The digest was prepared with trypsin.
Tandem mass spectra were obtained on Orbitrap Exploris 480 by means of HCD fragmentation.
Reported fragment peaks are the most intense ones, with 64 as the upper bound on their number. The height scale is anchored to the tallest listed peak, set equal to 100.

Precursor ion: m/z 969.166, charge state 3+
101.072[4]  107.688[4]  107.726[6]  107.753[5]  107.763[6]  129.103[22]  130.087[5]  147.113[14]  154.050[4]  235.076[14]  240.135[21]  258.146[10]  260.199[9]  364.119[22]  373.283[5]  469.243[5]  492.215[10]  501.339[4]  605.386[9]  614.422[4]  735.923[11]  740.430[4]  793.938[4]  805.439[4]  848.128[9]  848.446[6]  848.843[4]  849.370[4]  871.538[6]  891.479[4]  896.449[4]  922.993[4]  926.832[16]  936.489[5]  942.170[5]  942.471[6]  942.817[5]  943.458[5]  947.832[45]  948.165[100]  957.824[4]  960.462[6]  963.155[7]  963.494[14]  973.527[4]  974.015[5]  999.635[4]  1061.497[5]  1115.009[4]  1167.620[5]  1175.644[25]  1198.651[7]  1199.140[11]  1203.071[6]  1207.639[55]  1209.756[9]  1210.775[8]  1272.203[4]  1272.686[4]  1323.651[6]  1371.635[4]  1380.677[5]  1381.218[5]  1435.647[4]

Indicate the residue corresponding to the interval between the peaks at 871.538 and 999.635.
With a residue mass of 128.095, lysine (K) matches the gap of 128.097.

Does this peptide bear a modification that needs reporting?
Yes. Modification entry: oxidation on M2 and oxidation on M15.

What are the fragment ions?
imm. Q	101.072
y1-H2O	129.103
y1-NH3	130.087
y1	147.113
b2	235.076
int. VTG-H2O	240.135
int. VTG	258.146
y2	260.199
b3	364.119
y3	373.283
int. PGTNV	469.243
b4	492.215
y4	501.339
y10^2	605.386
y5	614.422
y12^2	735.923
y23^3	848.128
y7	871.538
b9-CH4SO	896.449
y16^2	922.993
precursor-CH4SO^3	947.832
precursor-CH4SO^3 iso1	948.165
b9	960.462
precursor-H2O^3	963.155
precursor-NH3^3	963.494
y17^2	973.527
y8	999.635
b10	1061.497
y22-CH4SO^2	1175.644
y22-H2O^2	1198.651
y22-NH3^2	1199.140
b22^2	1203.071
y22^2	1207.639
y10	1209.756
b24^2	1323.651
b14	1435.647

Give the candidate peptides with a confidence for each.
#1 SM[Oxidation]EKPGTNVTGTTDM[Oxidation]NPIKEQLQLLK - 0.99